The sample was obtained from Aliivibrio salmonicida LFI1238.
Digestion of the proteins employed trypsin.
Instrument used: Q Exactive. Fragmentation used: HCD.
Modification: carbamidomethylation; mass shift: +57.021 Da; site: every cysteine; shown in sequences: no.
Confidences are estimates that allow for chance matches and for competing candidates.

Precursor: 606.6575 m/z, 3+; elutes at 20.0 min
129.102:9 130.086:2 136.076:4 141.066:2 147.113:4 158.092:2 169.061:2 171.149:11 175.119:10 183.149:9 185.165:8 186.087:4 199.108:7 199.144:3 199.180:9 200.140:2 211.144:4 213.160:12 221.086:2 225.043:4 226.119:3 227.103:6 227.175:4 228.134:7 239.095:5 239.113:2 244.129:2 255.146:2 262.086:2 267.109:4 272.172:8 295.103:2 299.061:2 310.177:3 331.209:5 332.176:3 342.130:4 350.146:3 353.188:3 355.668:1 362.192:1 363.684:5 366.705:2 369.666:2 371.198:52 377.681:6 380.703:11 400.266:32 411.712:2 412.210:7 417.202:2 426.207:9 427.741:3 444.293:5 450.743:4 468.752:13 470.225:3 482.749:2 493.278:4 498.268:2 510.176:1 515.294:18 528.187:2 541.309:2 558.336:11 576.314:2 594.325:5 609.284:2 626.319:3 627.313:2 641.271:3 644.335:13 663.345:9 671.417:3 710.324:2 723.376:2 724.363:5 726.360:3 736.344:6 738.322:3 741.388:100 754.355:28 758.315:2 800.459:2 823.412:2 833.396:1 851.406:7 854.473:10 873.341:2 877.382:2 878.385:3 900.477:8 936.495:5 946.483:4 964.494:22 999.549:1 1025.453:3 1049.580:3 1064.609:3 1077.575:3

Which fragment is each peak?
y1-NH3 158.092, y1 175.119, internal PL-CO 183.149, internal PE-CO 199.108, a2 199.180, internal PL 211.144, internal PE 227.103, b2 227.175, internal HT 239.113, internal DK 244.129, y2-NH3 255.146, internal TC 262.086, internal EH 267.109, y2 272.172, internal PED 342.130, y6-H2O^2+ 362.192, y6^2+ 371.198, b6^2+ 377.681, y3 400.266, b7-H2O^2+ 417.202, b7^2+ 426.207, y7^2+ 427.741, internal PEDK 470.225, b8^2+ 482.749, b4 493.278, y4-NH3 498.268, y4 515.294, internal EHTC 528.187, b5-H2O 576.314, b5 594.325, y5-H2O 626.319, y5-NH3 627.313, y5 644.335, y11^2+ 663.345, y6-H2O 723.376, y6-NH3 724.363, a6 726.360, b6-H2O 736.344, y6 741.388, b6 754.355, a7 823.412, b7-H2O 833.396, b7 851.406, y7 854.473, a8 936.495, b8-H2O 946.483, b8 964.494, a9 1049.580, y9 1064.609, b9 1077.575

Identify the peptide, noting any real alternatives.
ILEHTCPLLPEDKPR - secure
Another precursor seems to contribute: VVDDNHNYKNDTGM[Oxidation]ELNLGVR, 4+, precursor 605.54. Ions: b2 199.144, y3 331.209, y4 444.293, y5 558.336, y6 671.417, y7 800.459